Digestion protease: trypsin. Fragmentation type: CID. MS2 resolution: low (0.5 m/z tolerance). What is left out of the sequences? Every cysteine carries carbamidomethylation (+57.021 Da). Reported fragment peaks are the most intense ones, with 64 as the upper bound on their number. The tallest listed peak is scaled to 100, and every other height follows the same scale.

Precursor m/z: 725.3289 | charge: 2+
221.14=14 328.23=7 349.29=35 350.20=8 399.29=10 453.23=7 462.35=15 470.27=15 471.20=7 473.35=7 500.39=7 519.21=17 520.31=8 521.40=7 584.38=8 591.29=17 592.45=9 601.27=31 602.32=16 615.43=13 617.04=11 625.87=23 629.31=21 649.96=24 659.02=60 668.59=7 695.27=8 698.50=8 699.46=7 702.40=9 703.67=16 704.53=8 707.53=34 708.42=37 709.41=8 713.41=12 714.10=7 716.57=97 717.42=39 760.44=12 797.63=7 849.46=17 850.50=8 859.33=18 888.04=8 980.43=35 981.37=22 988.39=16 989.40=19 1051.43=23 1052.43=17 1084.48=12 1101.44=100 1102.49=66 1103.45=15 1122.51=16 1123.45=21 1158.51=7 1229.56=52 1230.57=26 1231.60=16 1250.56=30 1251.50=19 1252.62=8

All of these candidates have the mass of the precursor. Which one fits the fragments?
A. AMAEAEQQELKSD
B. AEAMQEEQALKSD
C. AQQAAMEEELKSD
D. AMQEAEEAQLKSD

C
The number of matched b and y ions is 10 for A, 8 for B, 20 for C and 8 for D.

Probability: 99%
Annotated peaks:
* 221.14 = y_2
* 349.29 = y_3
* 462.35 = y_4
* 591.29 = y_5
* 849.46 = y_7
* 980.43 = y_8
* 1051.43 = y_9
* 1122.51 = y_10
* 1250.56 = y_11
* 625.87 = y_11^2
* 328.23 = b_3
* 399.29 = b_4
* 470.27 = b_5
* 601.27 = b_6
* 859.33 = b_8
* 988.39 = b_9
* 1101.44 = b_10
* 1229.56 = b_11
* 615.43 = b_11^2
* 659.02 = b_12^2
* 453.23 = b_5-17
* 584.38 = b_6-17
* 1084.48 = b_10-17
* 702.40 = y_6-18 or a_7
* 716.57 = precursor-18^2
* 350.20 = y_3 13C
* 850.50 = y_7 13C
* 981.37 = y_8 13C
* 1052.43 = y_9 13C
* 1102.49 = b_10 13C
* 1230.57 = b_11 13C
* 1251.50 = y_11 13C